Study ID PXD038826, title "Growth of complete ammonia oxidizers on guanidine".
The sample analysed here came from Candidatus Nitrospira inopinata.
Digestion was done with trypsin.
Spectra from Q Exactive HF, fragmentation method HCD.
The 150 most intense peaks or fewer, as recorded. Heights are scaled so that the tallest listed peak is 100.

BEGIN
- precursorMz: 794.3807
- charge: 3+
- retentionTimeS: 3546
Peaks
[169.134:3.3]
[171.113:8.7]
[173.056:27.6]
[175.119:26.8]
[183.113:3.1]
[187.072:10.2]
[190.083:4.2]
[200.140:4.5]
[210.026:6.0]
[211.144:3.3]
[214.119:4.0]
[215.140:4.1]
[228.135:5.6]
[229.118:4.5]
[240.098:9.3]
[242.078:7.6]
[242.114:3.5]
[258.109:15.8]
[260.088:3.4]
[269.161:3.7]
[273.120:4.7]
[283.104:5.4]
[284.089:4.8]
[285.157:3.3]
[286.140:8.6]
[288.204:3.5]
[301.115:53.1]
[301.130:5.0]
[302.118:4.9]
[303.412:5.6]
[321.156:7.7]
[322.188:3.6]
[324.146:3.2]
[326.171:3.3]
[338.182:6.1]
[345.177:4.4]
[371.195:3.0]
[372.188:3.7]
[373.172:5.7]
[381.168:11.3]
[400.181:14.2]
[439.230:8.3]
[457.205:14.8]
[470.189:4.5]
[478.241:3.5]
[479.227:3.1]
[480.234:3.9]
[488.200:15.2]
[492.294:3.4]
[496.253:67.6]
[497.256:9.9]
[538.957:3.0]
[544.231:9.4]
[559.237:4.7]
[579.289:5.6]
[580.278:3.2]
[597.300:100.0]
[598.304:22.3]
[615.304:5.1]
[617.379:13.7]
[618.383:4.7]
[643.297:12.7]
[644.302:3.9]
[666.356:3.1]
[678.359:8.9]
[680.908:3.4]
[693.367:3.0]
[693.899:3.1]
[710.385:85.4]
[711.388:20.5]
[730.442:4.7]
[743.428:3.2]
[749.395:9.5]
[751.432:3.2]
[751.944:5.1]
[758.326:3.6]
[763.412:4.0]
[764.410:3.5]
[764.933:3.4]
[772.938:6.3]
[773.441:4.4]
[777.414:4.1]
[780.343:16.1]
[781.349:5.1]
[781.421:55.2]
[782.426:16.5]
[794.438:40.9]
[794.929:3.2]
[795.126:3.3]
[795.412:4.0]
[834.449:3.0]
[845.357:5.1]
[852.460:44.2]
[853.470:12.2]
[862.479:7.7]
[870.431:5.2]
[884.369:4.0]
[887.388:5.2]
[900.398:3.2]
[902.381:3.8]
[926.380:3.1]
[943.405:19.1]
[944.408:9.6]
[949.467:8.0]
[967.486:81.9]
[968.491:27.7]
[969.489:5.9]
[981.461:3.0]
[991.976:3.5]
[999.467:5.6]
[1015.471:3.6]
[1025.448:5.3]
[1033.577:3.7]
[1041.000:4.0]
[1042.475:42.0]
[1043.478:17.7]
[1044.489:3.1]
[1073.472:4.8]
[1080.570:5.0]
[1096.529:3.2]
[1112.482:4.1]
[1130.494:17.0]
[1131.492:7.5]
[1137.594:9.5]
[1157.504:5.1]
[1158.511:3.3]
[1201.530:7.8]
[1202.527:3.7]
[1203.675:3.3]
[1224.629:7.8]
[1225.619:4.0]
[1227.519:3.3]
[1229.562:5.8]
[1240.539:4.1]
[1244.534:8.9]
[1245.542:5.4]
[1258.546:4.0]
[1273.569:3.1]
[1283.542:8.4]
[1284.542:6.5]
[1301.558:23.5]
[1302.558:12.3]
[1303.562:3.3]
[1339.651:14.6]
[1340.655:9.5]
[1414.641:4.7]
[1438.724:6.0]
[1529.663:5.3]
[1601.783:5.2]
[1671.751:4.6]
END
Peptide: unknown